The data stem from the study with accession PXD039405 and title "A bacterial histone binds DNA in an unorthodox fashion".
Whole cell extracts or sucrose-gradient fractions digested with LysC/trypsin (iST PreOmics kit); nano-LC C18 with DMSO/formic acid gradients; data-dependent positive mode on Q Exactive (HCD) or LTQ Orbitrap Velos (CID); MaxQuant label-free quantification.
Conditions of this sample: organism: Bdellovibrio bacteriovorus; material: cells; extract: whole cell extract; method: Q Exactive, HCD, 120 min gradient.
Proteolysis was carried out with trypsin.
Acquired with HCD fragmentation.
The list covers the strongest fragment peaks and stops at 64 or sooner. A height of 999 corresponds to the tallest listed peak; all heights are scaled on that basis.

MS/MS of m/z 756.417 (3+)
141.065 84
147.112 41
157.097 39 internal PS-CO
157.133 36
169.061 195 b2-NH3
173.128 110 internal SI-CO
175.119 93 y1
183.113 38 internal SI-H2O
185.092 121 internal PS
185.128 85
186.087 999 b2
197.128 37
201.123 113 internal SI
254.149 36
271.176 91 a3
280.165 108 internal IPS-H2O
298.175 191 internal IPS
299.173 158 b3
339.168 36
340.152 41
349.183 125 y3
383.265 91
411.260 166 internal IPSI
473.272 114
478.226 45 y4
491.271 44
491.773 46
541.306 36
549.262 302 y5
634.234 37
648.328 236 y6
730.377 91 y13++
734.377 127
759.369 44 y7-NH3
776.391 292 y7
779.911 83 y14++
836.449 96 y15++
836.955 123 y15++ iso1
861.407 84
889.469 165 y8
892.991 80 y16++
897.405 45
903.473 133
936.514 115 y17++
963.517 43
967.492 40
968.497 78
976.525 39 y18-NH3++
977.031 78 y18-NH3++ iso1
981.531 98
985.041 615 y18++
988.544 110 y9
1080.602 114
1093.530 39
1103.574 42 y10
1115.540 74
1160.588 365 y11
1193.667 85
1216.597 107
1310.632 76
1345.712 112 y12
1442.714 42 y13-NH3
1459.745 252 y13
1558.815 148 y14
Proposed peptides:
  ANIPSILVNK(cam)GDVIQVAESSR - 90%
Formula: C97H167N29O33; Monoisotopic mass: 2266.2281 Da; Bond coverage: 18 of 20; Protein match: Small ribosomal subunit protein uS4A (rpsD1, Q6MJ35); Organism: Bdellovibrio bacteriovorus; Precursor neutral mass: 2266.229 Da; Stretches of unproven order: A1-N2